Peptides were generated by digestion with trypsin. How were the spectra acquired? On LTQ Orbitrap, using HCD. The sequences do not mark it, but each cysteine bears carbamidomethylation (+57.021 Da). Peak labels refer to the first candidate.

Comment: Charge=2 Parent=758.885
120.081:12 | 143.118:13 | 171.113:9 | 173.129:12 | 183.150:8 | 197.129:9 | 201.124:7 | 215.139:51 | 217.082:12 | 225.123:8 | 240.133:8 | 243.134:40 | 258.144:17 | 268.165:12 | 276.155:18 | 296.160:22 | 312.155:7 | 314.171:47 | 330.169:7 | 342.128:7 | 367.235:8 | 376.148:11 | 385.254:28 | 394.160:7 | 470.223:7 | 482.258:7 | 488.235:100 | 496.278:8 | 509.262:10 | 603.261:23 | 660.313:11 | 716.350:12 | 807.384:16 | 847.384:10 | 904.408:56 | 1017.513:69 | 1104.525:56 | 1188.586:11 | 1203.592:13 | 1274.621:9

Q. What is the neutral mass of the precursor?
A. Neutral mass = 2 × (m/z − 1.00728) = 1515.755 Da.

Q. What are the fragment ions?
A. 276.16 = y2 +EK; 488.24 = y4 +PD; 603.26 = y5 +D; 716.35 = y6 +L; 847.38 = y7 +M; 904.41 = y8 +G; 1104.53 = y10 +SL; 1203.59 = y11 +V; 1274.62 = y12 +A; 243.13 = b2 +EI; 314.17 = b3 +A; 258.14 = y2-H2O; 470.22 = y4-H2O; 225.12 = b2-H2O; 296.16 = b3-H2O; 482.26 = b5-H2O; 215.14 = a2; 143.12 = int(AV-CO); 171.11 = int(AV); 173.13 = int(SL-CO); 201.12 = int(SL); 342.13 = int(PDE)

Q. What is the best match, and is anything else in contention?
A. EIAVSLGMLDPDEK 0.99